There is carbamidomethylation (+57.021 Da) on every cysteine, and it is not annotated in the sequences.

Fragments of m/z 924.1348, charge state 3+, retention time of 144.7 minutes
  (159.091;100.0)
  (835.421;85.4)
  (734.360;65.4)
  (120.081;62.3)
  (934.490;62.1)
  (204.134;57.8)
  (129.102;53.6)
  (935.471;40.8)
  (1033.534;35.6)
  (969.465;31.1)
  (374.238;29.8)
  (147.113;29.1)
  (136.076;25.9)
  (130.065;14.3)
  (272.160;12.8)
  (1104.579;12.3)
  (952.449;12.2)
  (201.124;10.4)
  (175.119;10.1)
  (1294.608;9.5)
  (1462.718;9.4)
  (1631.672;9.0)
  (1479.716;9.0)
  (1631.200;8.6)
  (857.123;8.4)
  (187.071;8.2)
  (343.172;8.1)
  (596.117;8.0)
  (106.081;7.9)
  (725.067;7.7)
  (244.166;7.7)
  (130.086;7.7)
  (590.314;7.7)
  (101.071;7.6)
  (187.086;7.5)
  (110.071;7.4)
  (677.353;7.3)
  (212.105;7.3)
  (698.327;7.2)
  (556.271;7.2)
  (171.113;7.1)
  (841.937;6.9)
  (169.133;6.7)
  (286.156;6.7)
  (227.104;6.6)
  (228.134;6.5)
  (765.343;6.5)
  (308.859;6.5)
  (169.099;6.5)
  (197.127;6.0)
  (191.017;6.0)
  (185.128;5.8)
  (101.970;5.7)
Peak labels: 159.091 = immonium W; 835.421 = y(9); 734.360 = y(8); 934.490 = y(10); 204.134 = y(2); 129.102 = y(1)-H2O; 1033.534 = y(11); 969.465 = b(10); 374.238 = y(4); 147.113 = y(1); 1104.579 = y(12); 952.449 = b(10)-NH3; 201.124 = internal-VT; 1462.718 = b(16)-NH3; 1479.716 = b(16); 187.071 = internal-GE; 343.172 = b(3); 130.086 = y(1)-NH3; 590.314 = y(6); 677.353 = y(7); 171.113 = internal-GL; 286.156 = b(2); 228.134 = internal-AGV
Likeliest peptide: VWGVGNEAGVGPGLGEWAVVTGSTDGIGK via the M+1 peak (prob. 90%)
Calculated monoisotopic mass: 2768.3770 Da
Explained intensity: 66%
Backbone bonds with an ion: 14 of 28
Protein: Very-long-chain 3-oxoacyl-CoA reductase (HSD17B12, Q53GQ0)
Species: Homo sapiens

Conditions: The sample was obtained from Homo sapiens. Sample details: strain: primary erythroid progenitor (CFU-E) cells; material: whole cell lysate; clinical group: healthy donor; treatment: unstimulated, growth factor deprived; method: label-free LC-MS/MS, Q Exactive. Digestion was done with trypsin. Method used for fragmentation: HCD.